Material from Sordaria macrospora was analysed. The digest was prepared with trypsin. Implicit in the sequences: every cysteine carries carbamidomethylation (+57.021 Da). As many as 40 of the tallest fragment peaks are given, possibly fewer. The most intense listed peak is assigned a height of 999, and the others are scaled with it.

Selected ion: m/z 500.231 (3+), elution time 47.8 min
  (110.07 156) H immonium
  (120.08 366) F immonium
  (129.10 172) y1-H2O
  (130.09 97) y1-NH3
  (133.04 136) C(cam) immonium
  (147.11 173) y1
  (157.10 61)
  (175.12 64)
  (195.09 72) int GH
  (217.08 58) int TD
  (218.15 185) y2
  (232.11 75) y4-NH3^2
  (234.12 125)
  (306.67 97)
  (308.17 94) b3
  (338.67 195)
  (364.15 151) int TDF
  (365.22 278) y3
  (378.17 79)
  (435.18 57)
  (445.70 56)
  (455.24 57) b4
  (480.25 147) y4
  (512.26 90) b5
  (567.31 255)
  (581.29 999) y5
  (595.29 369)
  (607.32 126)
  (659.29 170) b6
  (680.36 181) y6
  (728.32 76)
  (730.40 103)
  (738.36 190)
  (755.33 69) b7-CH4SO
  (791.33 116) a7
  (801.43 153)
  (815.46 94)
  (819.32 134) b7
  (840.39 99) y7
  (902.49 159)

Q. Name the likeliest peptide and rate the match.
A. LGHFGM[Oxidation]CVTDFAK - 0.99

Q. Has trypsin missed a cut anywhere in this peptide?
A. Zero missed sites.

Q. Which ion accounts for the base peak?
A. Peak m/z 581.29 -> y5: the last 5 residues (TDFAK), charge 1+.

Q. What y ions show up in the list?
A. y1, y2, y3, y4, y5, y6 and y7.

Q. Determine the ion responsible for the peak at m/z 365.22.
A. mz=365.22; ion=y3; description=the last 3 residues (FAK), charge 1+